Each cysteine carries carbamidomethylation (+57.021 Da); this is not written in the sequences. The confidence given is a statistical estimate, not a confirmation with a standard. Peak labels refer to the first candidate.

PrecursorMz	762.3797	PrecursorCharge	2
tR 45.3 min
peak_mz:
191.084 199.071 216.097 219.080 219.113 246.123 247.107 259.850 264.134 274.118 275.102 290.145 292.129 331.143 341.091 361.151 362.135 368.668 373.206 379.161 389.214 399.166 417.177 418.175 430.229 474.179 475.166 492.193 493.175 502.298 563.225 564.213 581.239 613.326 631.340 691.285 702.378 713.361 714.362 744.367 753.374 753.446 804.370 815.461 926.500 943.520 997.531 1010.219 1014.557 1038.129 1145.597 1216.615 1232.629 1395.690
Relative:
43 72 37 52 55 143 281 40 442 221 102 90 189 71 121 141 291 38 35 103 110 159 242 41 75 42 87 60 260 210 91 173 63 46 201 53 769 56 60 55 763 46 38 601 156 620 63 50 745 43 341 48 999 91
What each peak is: 1232.629 = y11, 702.378 = y6, 753.374 = parent-H2O 2+, 1014.557 = y9, 943.520 = y8, 815.461 = y7, 264.134 = a2, 1145.597 = y10, 362.135 = b3-NH3, 493.175 = b4-NH3, 274.118 = b2-H2O, 502.298 = y4, 631.340 = y5, 292.129 = b2, 564.213 = b5-NH3, 926.500 = y8-NH3, 361.151 = b3-H2O, 389.214 = y3, 379.161 = b3, 275.102 = b2-NH3, 1395.690 = y12, 563.225 = b5-H2O, 290.145 = y2, 331.143 = int(MAQ), 581.239 = b5, 997.531 = y9-NH3, 492.193 = b4-H2O, 691.285 = b6-H2O, 219.080 = int(SM), 613.326 = y5-H2O, 191.084 = int(SM-CO), 418.175 = int(SMAQ), 804.370 = b7-H2O
Likeliest peptide: QYSMAQIAELVDR (confidence 99%)
Modifications: none
Theoretical neutral mass: 1522.7450 Da
Share of listed intensity explained: 82%
Bond coverage: 11 of 12
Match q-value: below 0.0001
Source protein: NADH dehydrogenase (Ubiquinone)-like protein (CTHT_0048740, G0SB35)
Protein positions: 252-264
Order not shown by the fragments: D12-R13

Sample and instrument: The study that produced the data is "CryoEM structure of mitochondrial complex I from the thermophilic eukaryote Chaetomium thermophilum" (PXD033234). The sample is from Thermochaetoides thermophila. Recorded for this sample: material: purified mitochondrial complex I. enzyme=trypsin. The measurements used Orbitrap Fusion Lumos as the mass spectrometer and HCD for fragmentation.